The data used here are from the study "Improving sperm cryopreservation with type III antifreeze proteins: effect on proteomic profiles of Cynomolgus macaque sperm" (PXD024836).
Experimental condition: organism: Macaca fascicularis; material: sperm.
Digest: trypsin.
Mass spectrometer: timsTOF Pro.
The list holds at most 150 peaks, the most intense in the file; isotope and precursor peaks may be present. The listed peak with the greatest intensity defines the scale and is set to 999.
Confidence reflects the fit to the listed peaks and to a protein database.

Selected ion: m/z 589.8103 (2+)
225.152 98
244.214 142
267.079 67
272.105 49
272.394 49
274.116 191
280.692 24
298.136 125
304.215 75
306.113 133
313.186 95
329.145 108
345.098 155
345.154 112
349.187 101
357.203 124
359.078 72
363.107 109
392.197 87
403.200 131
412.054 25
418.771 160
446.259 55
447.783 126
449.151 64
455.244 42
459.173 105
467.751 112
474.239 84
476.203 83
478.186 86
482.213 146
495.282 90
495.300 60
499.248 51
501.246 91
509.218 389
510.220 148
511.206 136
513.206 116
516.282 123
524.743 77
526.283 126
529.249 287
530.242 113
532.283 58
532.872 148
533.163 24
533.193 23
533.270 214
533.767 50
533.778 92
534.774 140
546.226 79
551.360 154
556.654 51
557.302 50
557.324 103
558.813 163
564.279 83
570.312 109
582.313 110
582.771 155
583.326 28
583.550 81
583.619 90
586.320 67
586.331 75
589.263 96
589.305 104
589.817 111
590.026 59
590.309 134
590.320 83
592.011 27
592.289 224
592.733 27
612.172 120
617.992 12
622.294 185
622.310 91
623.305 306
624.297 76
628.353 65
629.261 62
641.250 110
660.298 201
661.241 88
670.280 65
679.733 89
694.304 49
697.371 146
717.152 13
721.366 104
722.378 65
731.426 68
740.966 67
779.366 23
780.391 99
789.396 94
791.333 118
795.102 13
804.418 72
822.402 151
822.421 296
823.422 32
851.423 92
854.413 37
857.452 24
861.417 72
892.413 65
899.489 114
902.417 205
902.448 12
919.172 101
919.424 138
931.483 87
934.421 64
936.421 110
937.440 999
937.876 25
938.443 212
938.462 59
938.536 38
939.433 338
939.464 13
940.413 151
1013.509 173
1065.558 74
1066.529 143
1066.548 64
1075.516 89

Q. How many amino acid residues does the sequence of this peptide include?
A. 10 residues long.

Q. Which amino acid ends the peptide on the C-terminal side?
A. Lysine, K.

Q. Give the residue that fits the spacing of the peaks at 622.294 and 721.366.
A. The observed gap, 99.072, agrees with the residue mass of valine (V), 99.068.

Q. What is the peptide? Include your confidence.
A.
  LKDTVIC[Carbamidomethyl]AMK, probability 0.99

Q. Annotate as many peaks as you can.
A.
937.440,y8+
509.218,y4+
822.421,y7+
533.270,y9++
938.443,y8+ isotope
622.294,y5+
510.220,y4+ isotope
919.424,y8-H2O+
403.200,y7-NH3++
345.154,int IC[Carbamidomethyl]A
721.366,y6+
557.324,b5+
349.187,y3+
533.767,y9++ isotope
823.422,y7+ isotope

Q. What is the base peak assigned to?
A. m/z 937.440 is assigned as y8+, that is, the last 8 residues (DTVICAMK), charge 1+.

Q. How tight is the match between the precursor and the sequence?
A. The calculated m/z equals 589.8172; accordingly, the error equals -11.7 ppm.